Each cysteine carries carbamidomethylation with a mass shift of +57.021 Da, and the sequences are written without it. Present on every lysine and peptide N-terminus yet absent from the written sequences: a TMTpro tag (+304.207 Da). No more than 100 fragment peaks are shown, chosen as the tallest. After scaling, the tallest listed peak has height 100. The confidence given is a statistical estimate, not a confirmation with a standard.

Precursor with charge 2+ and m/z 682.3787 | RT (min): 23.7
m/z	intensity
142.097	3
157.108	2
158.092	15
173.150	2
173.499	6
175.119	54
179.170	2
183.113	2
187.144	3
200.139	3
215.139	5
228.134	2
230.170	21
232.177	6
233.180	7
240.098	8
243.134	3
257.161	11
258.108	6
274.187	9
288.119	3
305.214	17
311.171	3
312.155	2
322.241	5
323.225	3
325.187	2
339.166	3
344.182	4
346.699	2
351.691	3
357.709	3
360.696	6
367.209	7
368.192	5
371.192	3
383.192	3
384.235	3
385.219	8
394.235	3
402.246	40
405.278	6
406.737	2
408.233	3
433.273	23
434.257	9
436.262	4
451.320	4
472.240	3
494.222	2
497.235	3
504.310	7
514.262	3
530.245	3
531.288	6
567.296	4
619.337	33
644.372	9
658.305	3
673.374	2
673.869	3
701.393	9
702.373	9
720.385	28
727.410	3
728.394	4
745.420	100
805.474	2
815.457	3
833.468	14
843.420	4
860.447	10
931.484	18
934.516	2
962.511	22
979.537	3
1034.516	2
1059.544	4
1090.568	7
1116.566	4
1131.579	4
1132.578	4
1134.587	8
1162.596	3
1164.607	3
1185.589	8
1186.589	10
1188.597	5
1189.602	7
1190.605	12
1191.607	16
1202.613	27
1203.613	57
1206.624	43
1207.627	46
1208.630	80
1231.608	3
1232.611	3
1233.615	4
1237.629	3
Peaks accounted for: y1-H2O (157.108); y1-NH3 (158.092); y1 (175.119); internal TL-CO (187.144); internal QV-CO (200.139); internal TL (215.139); internal QV (228.134); internal EQ-H2O (240.098); internal LE (243.134); y2-NH3 (257.161); internal EQ (258.108); y2 (274.187); internal ADT (288.119); whole tag (305.214); internal TLE (344.182); internal LEQ (371.192); y3-H2O (384.235); y3-NH3 (385.219); y3 (402.246); a1 (405.278); b1 (433.273); internal TLEQ (472.240); b2 (504.310); y4-NH3 (514.262); y4 (531.288); b3 (619.337); y5 (644.372); precursor-H2O^2 (673.374); precursor-NH3^2 (673.869); b4-H2O (702.373); b4 (720.385); y6-H2O (727.410); y6-NH3 (728.394); y6 (745.420); a5 (805.474); b5-H2O (815.457); b5 (833.468); y7-NH3 (843.420); y7 (860.447); y8 (931.484); a6 (934.516); b6 (962.511); b7 (1090.568)
Interpretation: QADTLEQVR
Confidence in the match: 0.99
Mods: only the fixed ones; Molecular formula: C51[13C]7H99N15[15N]2O20; Precursor mass error: +0.0 ppm; Matched intensity: 51%; Bond coverage: 8 of 8; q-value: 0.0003; Protein match: Rab GTPase-binding effector protein 2 (Rabep2, Q62835); Location: 529-537; Taxon: Rattus norvegicus; Order not shown by the fragments: none

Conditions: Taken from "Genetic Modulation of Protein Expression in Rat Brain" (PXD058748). The sample was prepared from Rattus norvegicus. Recorded for this sample: material: whole brain. The digestion used trypsin. Instrument used: Orbitrap Fusion. Fragmentation used: HCD.